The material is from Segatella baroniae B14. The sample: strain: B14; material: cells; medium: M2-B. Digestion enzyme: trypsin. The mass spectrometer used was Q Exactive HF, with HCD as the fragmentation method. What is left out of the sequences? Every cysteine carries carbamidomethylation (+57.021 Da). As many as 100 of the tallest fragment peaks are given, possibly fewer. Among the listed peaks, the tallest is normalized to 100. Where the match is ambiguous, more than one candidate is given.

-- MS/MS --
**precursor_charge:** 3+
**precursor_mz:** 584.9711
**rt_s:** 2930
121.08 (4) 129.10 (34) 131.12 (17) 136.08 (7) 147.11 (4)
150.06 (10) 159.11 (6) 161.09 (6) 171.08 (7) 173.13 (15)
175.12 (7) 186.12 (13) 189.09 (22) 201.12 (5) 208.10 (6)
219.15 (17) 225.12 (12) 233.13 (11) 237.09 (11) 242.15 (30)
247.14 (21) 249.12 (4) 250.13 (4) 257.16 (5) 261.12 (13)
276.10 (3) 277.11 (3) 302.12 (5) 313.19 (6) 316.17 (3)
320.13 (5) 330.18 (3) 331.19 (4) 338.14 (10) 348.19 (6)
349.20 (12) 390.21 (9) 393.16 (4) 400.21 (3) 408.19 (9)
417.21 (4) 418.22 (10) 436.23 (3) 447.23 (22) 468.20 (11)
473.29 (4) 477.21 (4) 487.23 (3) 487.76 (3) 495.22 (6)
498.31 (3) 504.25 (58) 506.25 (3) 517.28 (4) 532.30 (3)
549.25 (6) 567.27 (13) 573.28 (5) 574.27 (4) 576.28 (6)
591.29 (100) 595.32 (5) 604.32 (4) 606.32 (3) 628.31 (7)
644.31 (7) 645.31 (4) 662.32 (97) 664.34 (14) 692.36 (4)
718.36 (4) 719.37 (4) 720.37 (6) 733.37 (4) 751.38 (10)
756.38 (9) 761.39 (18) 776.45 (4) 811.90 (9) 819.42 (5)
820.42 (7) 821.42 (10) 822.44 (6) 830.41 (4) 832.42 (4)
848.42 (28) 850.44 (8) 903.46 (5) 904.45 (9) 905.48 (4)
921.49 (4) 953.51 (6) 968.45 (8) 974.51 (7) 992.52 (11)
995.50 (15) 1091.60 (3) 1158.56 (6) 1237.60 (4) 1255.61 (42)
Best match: IQAGKPYFSVASGGGTGR (0.99)
Calculated monoisotopic mass: 1751.8955 Da; Intensity explained: 57%; Cleavages seen: 15 of 17; From protein: Uncharacterized protein (PBR_2477, D8DZB7); Location: 251-268; Taxon: Segatella baroniae; Order not fixed by the main ion series: G15-G17
Ions assigned:
136.08,imm. Y
175.12,y1
186.12,internal-GK
225.12,b2-NH3
233.13,internal-PY-CO
242.15,b2
257.16,internal-AGK
261.12,internal-PY
313.19,b3
316.17,y3-NH3
390.21,y4
408.19,internal-PYF
447.23,y5
487.23,y6-NH3
487.76,b9-H2O++
495.22,internal-PYFS
498.31,b5
504.25,y6
573.28,y7-H2O
574.27,y7-NH3
591.29,y7
628.31,y13++
644.31,y8-H2O
662.32,y8
692.36,y14++
756.38,y16++
761.39,y9
811.90,y17-NH3++
820.42,y17++
830.41,y10-H2O
848.42,y10
974.51,b9-H2O
992.52,b9
995.50,y11
1158.56,y12
1237.60,y13-H2O
1255.61,y13
Likely also present: SIM(+15.99)TNMLNAR [z=2] - b2 201.12, y4 473.29, y5 604.32, y6 718.36, y7 819.42